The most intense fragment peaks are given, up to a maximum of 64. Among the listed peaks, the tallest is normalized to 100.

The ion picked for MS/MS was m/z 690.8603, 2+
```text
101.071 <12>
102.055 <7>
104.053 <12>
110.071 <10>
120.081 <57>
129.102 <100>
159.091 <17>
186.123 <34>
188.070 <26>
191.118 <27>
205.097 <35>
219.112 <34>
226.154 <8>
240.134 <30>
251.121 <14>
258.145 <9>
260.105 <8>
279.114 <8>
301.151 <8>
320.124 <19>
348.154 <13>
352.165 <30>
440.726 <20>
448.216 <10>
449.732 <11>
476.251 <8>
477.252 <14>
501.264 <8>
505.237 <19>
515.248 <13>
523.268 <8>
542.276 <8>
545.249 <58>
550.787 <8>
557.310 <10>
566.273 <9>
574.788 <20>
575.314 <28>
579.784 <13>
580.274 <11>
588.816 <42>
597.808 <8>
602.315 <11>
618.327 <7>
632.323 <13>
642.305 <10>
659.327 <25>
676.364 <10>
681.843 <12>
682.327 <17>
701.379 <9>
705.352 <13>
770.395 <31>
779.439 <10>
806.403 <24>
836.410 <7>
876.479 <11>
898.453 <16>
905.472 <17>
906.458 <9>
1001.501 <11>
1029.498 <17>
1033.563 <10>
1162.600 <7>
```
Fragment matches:
imm. F 120.081
b11^2 588.816
y1 205.097
b2 219.112
int. SLG-H2O 240.134
b5 575.314
a2 191.118
y7 806.403
y4 505.237
y2 320.124
y8 905.472
imm. W 159.091
b3 348.154
y6 705.352
b8 876.479
b6 676.364
y3 448.216
y9 1033.563
b5-H2O 557.310
int. SLG 258.145
b4 476.251
int. GKD 301.151
y10 1162.600
y5 618.327
imm. E 102.055
Candidates, best first:
1) FAEKVTSLGKDW - 99%
Modifications: none | Formula: C64H97N15O19 | Precursor mass error: -1.8 ppm | Explained intensity: 41% | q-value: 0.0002 | From protein: Cysteine-rich protein 2 (CRIP2, P52943) | Position in protein: 135-146 | Species: Homo sapiens | Precursor neutral mass: 1379.706 Da
Likely interfering peptide: QRMEPKQMFW/2 at m/z 690.83, with y2 352.165, b4 545.249, b5 642.305, b6 770.395, y6 836.410, b7 898.453, b8 1029.498

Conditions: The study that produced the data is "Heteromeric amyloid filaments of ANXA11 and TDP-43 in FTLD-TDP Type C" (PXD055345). Species: Homo sapiens. Protein cleavage by chymotrypsin. Mass spectrometer Q Exactive Plus, fragmentation HCD.